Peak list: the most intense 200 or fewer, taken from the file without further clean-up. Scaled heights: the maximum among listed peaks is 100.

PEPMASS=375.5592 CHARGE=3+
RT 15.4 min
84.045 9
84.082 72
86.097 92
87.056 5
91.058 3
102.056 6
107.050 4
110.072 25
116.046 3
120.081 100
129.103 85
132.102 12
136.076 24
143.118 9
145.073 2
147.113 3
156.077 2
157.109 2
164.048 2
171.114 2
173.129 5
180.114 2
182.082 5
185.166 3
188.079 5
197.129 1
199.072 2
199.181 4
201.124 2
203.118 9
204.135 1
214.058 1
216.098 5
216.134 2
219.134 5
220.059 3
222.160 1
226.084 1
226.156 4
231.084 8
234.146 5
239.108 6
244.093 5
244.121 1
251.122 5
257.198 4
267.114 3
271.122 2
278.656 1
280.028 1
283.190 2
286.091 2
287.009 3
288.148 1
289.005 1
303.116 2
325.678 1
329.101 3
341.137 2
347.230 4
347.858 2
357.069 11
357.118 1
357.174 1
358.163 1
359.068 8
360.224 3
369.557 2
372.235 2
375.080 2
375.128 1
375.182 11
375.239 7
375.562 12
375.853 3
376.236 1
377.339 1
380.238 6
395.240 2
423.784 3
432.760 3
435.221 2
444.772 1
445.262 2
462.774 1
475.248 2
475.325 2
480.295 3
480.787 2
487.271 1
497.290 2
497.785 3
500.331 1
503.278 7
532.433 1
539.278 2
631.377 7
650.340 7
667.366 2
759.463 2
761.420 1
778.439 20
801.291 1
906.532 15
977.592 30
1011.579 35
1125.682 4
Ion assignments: 132.102: y1, 219.134: y2, 347.230: y3, 475.325: y4, 423.784: y7++, 977.592: y8, 435.221: b3, 650.340: b5, 325.678: b5++, 778.439: b6, 906.532: b7, 497.290: b8++, 201.124: y2-H2O, 480.295: y8-H2O++, 480.787: y8-NH3++, 761.420: b6-NH3, 444.772: b7-H2O++, 445.262: b7-NH3++, 251.122: a2, 369.557: p-H2O+++, 375.562: p+++, 216.134: int SK, 257.198: int KK, 288.148: int MR, 372.235: int RSK, 375.182: int MRS, 500.331: int RSKK, 503.278: int MRSK, 84.082: K-NH3 immonium, 86.097: L/I immonium, 120.081: F immonium
Ranking:
1. FMRSKKKSL	near certain
Modified residues: none
Formula: C50H89N15O12S
Precursor mass error: +1.9 ppm
Backbone bonds with an ion: 7 of 8
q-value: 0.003
Protein's organism: Homo sapiens
Residues the ladder does not order: S4-K5

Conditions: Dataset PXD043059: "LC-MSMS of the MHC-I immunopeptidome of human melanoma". The sample derives from Homo sapiens. Conditions of this sample: extract: MHC class I immunoprecipitated peptides. Measurement was carried out with no protease digestion. Spectra were acquired on orbitrap.